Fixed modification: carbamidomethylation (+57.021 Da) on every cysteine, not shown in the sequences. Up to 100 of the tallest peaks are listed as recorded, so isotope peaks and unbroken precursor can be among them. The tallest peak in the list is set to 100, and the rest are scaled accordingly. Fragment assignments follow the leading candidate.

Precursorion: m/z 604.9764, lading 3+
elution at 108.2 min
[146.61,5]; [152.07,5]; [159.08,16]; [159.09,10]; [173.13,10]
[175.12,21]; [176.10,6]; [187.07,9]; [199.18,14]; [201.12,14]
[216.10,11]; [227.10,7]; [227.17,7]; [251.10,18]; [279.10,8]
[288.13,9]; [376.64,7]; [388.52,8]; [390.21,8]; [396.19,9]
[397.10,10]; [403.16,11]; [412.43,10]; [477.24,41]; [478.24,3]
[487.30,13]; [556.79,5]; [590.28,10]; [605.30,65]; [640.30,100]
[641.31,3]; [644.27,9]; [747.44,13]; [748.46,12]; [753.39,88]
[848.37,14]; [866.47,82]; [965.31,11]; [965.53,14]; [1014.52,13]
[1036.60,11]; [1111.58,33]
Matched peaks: 175.12 is y1 +R | 390.21 is y3 +TN | 477.24 is y4 +S | 640.30 is y5 +Y | 753.39 is y6 +L | 866.47 is y7 +I | 965.53 is y8 +V | 187.07 is b2 +DA | 848.37 is b8 | 403.16 is b4-18 | 159.08 is a2 | 173.13 is int SI-28 | 199.18 is int IL-28 | 201.12 is int SI | 216.10 is int TN | 227.17 is int IL | 251.10 is int YS | 478.24 is y4 M+1 | 641.31 is y5 M+1
Proposed sequence: DAFSIENAVILYSTNR
Estimated confidence: 0.99
Elemental formula: C80H125N21O27; Calculated mass: 1811.9054 Da; Precursor error: +1.1 ppm; Explained intensity: 62%; Backbone bonds with an ion: 8 of 15; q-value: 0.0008; Protein match: AAA+ ATPase domain-containing protein (g.20111, A0A1B6F6A7); Location: 1471-1486; Neutral mass: 1811.907 Da; Order not fixed by the main ion series: D1-A2, F3-A8, T14-N15

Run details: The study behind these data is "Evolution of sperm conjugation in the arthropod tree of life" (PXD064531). Sample details: organism: Cuerna striata; material: spermatostyles (pooled from several males); extract: SDS-PAGE gel slice, in-gel tryptic digest; fraction: gel slice 3. The protein sample was treated with trypsin for digestion. For these measurements the instrument was Orbitrap Fusion Lumos.